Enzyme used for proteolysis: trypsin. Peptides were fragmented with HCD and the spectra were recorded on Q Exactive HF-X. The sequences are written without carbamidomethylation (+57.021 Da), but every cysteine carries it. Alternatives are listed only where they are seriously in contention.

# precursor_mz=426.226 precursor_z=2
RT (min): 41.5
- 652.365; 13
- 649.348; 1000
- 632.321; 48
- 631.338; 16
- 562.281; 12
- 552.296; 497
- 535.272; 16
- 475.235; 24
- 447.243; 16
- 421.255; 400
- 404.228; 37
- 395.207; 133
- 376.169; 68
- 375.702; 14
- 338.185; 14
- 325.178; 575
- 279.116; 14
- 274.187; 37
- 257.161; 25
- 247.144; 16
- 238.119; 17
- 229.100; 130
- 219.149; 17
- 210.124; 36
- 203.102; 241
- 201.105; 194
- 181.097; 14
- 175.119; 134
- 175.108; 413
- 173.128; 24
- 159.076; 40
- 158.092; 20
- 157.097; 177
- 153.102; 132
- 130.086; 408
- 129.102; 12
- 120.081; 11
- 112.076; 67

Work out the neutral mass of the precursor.
By the relation M = (m/z − 1.00728) × 2, M is 850.437 Da.

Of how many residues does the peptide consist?
The peptide is 7 residues long.

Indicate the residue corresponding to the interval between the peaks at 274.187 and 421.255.
The gap is 147.068, which matches phenylalanine (F), residue mass 147.068.

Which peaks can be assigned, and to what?
mz,ion
175.119,y1
274.187,y2
421.255,y3
552.296,y4
649.348,y5
325.178,y5(2+)
375.702,y6(2+)
203.102,b2
158.092,y1-17
257.161,y2-17
404.228,y3-17
535.272,y4-17
632.321,y5-17
175.108,a2
201.105,internal PM-28
219.149,internal FV-28
229.100,internal PM
247.144,internal FV
279.116,internal MF
376.169,internal PMF
475.235,internal PMFV
120.081,Imm-F

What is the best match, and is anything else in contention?
TTPMFVR, probability 99%

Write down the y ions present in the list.
y1, y2, y3, y4, y5 and y6.